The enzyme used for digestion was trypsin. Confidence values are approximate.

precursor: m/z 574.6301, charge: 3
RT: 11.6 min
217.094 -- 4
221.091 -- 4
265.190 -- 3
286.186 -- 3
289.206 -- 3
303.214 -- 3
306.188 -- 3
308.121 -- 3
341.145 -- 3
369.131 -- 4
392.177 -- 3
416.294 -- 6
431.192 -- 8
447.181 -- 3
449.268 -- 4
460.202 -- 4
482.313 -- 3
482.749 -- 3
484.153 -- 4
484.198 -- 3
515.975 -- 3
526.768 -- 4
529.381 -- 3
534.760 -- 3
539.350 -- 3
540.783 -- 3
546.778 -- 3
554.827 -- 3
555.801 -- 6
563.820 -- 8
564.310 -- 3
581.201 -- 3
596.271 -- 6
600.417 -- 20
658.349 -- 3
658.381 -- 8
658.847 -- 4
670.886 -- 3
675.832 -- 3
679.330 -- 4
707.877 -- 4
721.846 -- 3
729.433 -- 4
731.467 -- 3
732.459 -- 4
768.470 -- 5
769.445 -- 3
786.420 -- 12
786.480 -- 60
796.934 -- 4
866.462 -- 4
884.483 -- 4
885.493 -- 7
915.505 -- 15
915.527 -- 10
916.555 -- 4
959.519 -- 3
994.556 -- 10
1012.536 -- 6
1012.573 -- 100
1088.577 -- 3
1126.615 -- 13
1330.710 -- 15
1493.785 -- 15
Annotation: y2 at 303.214 | y3 at 416.294 | y4 at 529.381 | y4²⁺ at 265.190 | y5 at 600.417 | y7 at 786.480 | y8 at 915.527 | y9 at 1012.573 | y10 at 1126.615 | y10²⁺ at 563.820 | y12 at 1330.710 | y13 at 1493.785 | y14²⁺ at 796.934 | b3 at 392.177 | b5 at 596.271 | y2-NH3 at 286.186 | y7-H2O at 768.470 | y7-NH3 at 769.445 | y8-H2O²⁺ at 449.268 | y9-H2O at 994.556 | b4-H2O at 431.192 | internal YG at 221.091 | internal NPE at 341.145
Ranking: {"EVYGFNPEGEALLRK": 0.99}
Elemental formula: C78H120N20O24 | Theoretical neutral mass: 1720.8784 Da | Explained intensity: 64% | Cleavages seen: 11 of 14 | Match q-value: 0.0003